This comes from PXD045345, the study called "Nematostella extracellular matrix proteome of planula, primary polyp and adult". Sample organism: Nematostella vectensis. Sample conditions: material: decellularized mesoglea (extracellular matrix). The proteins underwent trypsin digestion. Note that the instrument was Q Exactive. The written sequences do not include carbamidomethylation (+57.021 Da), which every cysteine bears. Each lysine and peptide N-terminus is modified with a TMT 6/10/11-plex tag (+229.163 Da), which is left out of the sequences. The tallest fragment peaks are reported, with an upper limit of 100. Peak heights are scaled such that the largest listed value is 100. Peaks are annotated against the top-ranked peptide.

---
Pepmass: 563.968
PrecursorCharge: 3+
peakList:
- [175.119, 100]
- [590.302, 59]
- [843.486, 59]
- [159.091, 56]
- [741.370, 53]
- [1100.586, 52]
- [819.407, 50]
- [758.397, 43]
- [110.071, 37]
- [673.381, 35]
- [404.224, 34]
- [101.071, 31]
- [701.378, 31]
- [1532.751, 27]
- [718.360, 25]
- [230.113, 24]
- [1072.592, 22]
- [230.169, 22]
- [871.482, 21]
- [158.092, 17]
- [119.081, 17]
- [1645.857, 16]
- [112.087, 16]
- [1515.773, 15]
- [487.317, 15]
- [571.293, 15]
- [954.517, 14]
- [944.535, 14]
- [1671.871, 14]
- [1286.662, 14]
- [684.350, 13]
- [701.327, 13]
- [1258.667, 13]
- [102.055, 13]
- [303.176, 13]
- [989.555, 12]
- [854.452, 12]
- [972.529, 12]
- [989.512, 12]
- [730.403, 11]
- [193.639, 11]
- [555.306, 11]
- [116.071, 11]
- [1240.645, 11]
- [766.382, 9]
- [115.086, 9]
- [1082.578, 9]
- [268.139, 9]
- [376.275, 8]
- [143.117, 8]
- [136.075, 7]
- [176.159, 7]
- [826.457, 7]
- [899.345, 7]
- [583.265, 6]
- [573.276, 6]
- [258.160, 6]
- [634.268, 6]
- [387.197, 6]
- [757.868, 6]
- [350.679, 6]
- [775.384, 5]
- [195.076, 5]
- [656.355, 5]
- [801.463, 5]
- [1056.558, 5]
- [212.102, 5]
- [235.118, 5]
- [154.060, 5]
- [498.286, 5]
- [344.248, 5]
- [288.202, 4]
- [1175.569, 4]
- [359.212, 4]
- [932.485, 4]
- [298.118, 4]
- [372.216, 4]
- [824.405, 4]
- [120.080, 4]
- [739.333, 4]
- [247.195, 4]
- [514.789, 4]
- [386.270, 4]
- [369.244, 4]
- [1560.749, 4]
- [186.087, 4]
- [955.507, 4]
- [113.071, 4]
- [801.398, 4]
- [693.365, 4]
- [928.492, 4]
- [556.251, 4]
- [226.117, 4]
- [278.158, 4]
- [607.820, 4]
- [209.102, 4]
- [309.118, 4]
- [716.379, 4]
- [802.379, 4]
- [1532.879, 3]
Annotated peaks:
175.119: y1
303.176: y2
404.224: y3
590.302: y4
718.360: y5
819.407: y6
932.485: y7
989.512: y8
1175.569: y10
386.270: b1
193.639: b1++
258.160: b2++
701.378: b4
758.397: b5
871.482: b6
972.529: b7
1100.586: b8
1286.662: b9
1515.773: b11
158.092: y1-NH3
387.197: y3-NH3
573.276: y4-NH3
350.679: y5-H2O++
801.398: y6-H2O
802.379: y6-NH3
498.286: b2-NH3
555.306: b3-NH3
278.158: b3-NH3++
684.350: b4-NH3
741.370: b5-NH3
854.452: b6-NH3
954.517: b7-H2O
955.507: b7-NH3
1082.578: b8-H2O
487.317: a2
673.381: a4
730.403: a5
843.486: a6
944.535: a7
1072.592: a8
1258.667: a9
212.102: internal TQ-H2O
230.113: internal TQ
101.071: imm(Q)
102.055: imm(E)
112.087: imm(R-NH3)
159.091: imm(W)
230.169: tag ion
ID: REGEGITQWTQR
Match confidence: 0.99
PTMs: only the fixed ones | Molecular formula: C69[13C]4H117N22[15N]O23 | Calculated monoisotopic mass: 1688.8797 Da | Cleavages seen: 10 of 11 | Source protein: HMG box domain-containing protein (NEMVEDRAFT_v1g88472, A7RP25) | Protein positions: 134-145 | Taxon: Nematostella vectensis | Neutral mass: 1688.882 Da